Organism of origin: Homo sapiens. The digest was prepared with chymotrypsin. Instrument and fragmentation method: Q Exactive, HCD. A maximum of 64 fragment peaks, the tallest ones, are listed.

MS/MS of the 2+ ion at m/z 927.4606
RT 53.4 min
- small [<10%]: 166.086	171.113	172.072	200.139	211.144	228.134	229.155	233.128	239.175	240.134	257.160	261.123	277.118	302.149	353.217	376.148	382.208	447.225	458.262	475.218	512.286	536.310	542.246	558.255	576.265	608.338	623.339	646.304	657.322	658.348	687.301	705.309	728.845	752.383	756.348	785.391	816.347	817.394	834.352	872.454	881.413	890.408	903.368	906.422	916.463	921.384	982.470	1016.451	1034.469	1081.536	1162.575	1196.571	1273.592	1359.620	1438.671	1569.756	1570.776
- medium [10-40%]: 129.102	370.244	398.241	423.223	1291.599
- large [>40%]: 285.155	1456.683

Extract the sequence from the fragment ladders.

For the precursor at m/z 927.4606 in charge state 2+, the neutral mass is 1852.907 Da.

Beginning at water plus a proton (19.018), read the y ions from the C-terminus:
y1 166.086: +147.068 = F
y3 423.223: +257.137 = a mass that would fit E + K, or R + T
y4 536.310: +113.087 = L/I
y5 623.339: +87.029 = S
y6 752.383: +129.044 = E
y7 881.413: +129.030 = E
y8 982.470: +101.057 = T
y9 1081.536: +99.066 = V
y10 1196.571: +115.035 = D
y11 1359.620: +163.049 = Y
y12 1456.683: +97.063 = P
y13 1569.756: +113.073 = L/I
From the last y ion up to MH+: 284.16 = a mass that would fit Q + R

With a proton (1.007) as the starting point, the b ladder from the N-terminus reads:
b2 171.113: +170.106 = a mass that would fit A + V, or G + L/I
b3 285.155: +114.042 = N
b4 398.241: +113.086 = L/I
b6 658.348: +260.107 = a mass that would fit L/I + M(+15.99), or P + Y
b8 872.454: +214.106 = a mass that would fit D + V

Result: <gap 170.106>NLPYDVTEESL<gap 257.137>F, incomplete where a mass is shown. L = Leu or Ile.

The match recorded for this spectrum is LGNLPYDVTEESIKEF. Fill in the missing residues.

170.106 = LG (calculated 170.106)
257.137 = KE (calculated 257.138)
Whole peptide: calculated 1852.909 Da, measured 1852.907.

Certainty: 99%
Fragment ions:
b3: 285.16
y12: 1456.68
a4: 370.24
y3: 423.22
b4: 398.24
y8: 982.47
internal-NL-CO: 200.14
internal-PYD: 376.15
b2: 171.11
y10: 1196.57
y12 2+: 728.85
y2-H2O: 277.12
y5: 623.34
y12-H2O: 1438.67
a3: 257.16
y9: 1081.54
internal-PYDV: 475.22
y11: 1359.62
y6: 752.38
y7: 881.41
internal-GN: 172.07
internal-PY-CO: 233.13
internal-PYDVTE: 705.31
y4: 536.31
b8: 872.45
y1: 166.09
internal-NL: 228.13
internal-PYDVT: 576.27
b6: 658.35
b7-NH3: 756.35
internal-LP: 211.14
y13 2+: 785.39
internal-PY: 261.12
internal-ESIK: 458.26
y13: 1569.76
internal-GNLP: 382.21